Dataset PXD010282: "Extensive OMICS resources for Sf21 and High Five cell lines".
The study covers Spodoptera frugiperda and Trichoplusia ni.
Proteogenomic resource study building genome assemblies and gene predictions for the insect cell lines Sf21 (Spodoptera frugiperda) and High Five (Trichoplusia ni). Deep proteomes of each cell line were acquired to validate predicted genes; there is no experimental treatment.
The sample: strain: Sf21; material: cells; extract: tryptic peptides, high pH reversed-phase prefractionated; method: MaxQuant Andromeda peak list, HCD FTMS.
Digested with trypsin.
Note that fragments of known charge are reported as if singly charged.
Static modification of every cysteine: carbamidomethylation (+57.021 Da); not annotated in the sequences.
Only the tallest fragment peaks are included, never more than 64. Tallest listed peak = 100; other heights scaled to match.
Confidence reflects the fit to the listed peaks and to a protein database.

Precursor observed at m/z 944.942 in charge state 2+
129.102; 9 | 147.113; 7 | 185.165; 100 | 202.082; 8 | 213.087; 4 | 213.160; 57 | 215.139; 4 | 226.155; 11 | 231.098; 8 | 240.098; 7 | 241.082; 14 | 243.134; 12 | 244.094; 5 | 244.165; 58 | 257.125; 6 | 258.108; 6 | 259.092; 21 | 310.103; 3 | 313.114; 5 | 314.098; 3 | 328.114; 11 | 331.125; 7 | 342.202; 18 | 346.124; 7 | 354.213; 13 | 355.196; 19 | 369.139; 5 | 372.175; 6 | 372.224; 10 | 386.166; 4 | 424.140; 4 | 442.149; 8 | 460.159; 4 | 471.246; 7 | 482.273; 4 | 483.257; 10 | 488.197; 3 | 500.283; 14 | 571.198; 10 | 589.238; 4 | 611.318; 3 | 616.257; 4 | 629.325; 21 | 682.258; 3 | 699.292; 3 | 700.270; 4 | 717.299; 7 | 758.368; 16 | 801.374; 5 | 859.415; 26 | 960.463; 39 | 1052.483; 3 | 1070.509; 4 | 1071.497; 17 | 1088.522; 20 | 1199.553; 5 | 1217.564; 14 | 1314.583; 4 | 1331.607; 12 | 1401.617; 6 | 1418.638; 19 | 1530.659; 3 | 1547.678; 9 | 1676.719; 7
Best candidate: VIEESNEQTTEEQQPK [secure, 99%]
Calculated monoisotopic mass: 1887.8698 Da
Cleavages seen: 14 of 15
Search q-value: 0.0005
Neutral mass: 1887.869 Da
Order taken from the database: V1-I2
Fragment matches: 129.102: y1-H2O, 147.113: y1, 185.165: a2, 202.082: SN internal, 213.087: TE-H2O internal, 213.160: b2, 215.139: IE-CO internal, 226.155: y2-H2O, 231.098: TE internal, 240.098: EQ-H2O internal, 241.082: EE-H2O internal, 243.134: IE internal, 244.094: NE internal, 244.165: y2, 257.125: QQ internal, 258.108: EQ internal, 259.092: EE internal, 313.114: ESN-H2O internal, 328.114: EES-H2O internal, 331.125: ESN internal, 342.202: b3, 346.124: EES internal, 354.213: y3-H2O, 355.196: y3-NH3, 372.175: IEE internal, 372.224: y3, 386.166: EQQ internal, 471.246: b4, 482.273: y4-H2O, 483.257: y4-NH3, 488.197: TEEQ internal, 500.283: y4, 611.318: y5-H2O, 629.325: y5, 758.368: y6, 859.415: y7, 960.463: y8, 1070.509: y9-H2O, 1071.497: y9-NH3, 1088.522: y9, 1199.553: y10-H2O, 1217.564: y10, 1314.583: y11-NH3, 1331.607: y11, 1401.617: y12-NH3, 1418.638: y12, 1530.659: y13-NH3, 1547.678: y13, 1676.719: y14